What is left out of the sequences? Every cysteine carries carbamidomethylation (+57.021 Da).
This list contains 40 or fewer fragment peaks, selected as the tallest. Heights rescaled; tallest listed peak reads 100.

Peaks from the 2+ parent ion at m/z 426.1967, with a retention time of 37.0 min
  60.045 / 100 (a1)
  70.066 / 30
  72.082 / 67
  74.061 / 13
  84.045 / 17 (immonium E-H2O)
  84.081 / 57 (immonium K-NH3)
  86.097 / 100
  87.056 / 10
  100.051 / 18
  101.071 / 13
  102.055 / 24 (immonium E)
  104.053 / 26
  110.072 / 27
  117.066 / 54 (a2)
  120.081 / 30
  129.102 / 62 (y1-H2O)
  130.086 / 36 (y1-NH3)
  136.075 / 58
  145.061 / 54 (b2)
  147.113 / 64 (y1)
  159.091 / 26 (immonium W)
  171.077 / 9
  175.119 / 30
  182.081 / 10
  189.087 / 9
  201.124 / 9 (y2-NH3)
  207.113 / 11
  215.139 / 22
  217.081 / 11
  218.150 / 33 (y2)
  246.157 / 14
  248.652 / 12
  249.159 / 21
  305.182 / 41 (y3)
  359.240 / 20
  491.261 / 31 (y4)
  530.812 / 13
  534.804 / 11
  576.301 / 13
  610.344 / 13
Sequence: SGSEWSAK
Estimated confidence: 99%
Other contenders: none in contention
Mods: none; Precursor mass error: -3.8 ppm; Share of listed intensity explained: 50%; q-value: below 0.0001

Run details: Species of origin: Glycine max. Leaf protein extracted with a plant total protein kit after methanol/acetone washes, tryptic digestion, shotgun LC-MS/MS on Orbitrap, Mascot search against soybean RefSeq. Recorded for this sample: material: leaf; setting: growth chamber, vermiculite; time: 28 days after planting. Cleavage enzyme: trypsin. The instrument was Q Exactive HF.